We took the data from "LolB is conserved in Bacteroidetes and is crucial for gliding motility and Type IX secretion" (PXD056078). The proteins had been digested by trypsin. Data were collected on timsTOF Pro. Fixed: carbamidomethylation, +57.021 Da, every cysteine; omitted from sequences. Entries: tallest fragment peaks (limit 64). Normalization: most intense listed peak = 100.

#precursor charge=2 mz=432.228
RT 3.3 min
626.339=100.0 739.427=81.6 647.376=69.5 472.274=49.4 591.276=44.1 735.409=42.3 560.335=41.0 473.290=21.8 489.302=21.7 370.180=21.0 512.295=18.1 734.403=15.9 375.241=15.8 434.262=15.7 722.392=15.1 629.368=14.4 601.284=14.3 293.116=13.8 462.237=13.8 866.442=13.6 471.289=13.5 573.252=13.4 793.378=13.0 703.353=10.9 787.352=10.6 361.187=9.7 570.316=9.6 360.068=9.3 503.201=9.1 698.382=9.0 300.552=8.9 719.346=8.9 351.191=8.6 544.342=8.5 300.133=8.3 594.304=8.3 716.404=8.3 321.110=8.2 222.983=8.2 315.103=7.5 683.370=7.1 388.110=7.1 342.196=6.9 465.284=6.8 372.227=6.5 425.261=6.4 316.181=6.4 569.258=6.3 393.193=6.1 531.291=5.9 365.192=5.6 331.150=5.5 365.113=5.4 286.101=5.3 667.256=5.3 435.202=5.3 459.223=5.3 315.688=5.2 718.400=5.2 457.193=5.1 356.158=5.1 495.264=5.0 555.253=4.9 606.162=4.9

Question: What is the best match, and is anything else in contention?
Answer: ESSAQTIK (very strong, 99%)

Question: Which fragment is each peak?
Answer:
286.101 b_3-H2O
471.289 y_4-H2O
472.274 y_4-NH3
489.302 y_4
503.201 b_5
560.335 y_5
629.368 y_6-H2O
647.376 y_6
716.404 y_7-H2O
734.403 y_7

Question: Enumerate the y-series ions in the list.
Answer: y4, y5, y6 and y7.

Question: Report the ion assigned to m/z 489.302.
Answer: The ion observed at m/z 489.302 is y_4. It represents the last 4 residues (QTIK), charge 1+.